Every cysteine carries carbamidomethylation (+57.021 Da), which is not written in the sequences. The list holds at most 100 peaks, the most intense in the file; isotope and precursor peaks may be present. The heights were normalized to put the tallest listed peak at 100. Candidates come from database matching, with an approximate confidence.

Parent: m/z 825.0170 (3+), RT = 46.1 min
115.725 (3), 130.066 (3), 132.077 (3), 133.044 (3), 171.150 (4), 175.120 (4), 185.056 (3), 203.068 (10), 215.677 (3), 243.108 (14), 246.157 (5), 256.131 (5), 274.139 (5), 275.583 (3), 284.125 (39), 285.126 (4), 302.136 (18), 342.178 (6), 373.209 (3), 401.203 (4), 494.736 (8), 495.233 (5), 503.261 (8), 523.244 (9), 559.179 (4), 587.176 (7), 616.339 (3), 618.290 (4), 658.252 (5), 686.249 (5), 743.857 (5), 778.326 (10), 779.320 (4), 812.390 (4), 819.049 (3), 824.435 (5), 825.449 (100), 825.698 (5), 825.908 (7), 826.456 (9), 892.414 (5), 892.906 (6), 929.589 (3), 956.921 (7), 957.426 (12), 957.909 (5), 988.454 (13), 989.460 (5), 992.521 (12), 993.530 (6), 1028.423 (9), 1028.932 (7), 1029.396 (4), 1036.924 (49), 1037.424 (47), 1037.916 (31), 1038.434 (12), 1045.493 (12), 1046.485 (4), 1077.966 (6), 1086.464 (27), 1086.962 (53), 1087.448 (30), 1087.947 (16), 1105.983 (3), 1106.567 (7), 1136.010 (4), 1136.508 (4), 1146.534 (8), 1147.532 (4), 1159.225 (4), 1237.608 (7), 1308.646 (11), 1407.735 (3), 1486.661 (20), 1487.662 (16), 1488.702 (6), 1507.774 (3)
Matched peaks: y1 +R 175.120, y2 +A 246.157, y4 +QE 503.261, y5 +D 618.290, y6 +C 778.326, y8 +PL 988.454, y8^2 494.736, y9 +G 1045.493, y9^2 523.244, y10 +T 1146.534, y13 +PGW 1486.661, y13^2 743.857, y14^2 +H 812.390, y16^2 +EC 956.921, y17^2 +C 1036.924, y18^2 +V 1086.464, y19^2 +V 1136.010, b2 +DS 203.068, b3 +V 302.136, b4 +V 401.203, y17-17^2 1028.423, y18-17^2 1077.966, b2-18 185.056, b3-18 284.125, a3 274.139, a4 373.209, int(TGP) 256.131, int(CECH) 587.176, immonium C(cam) 133.044, b3-18+i 285.126, y8^2+i 495.233, y16^2+i 957.426, y8+i 989.460, y17-17^2+i 1028.932, y17^2+i 1037.424, y18^2+i 1086.962, y19^2+i 1136.508, y10+i 1147.532, y13+i 1487.662
Leading candidate: DSVVCECHPGWTGPLCDQEAR
Match confidence: 0.99
Chemical formula: C101H153N31O36S3
Precursor mass error: +1.4 ppm
Explained intensity: 56%
Cleavages seen: 14 of 20
Species: Mus musculus
Precursor neutral mass: 2472.029 Da
Residues whose order the peaks leave open: D1-S2, E6-C7, P9-W11, P14-L15, Q18-E19

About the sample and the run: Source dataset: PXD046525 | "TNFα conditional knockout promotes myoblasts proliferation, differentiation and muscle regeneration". The sample derives from Mus musculus. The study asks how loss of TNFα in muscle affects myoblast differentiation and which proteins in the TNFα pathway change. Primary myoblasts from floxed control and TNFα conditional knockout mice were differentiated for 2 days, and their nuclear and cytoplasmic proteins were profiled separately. Enzyme: trypsin. Recorded with HCD fragmentation (instrument: Orbitrap Exploris 480).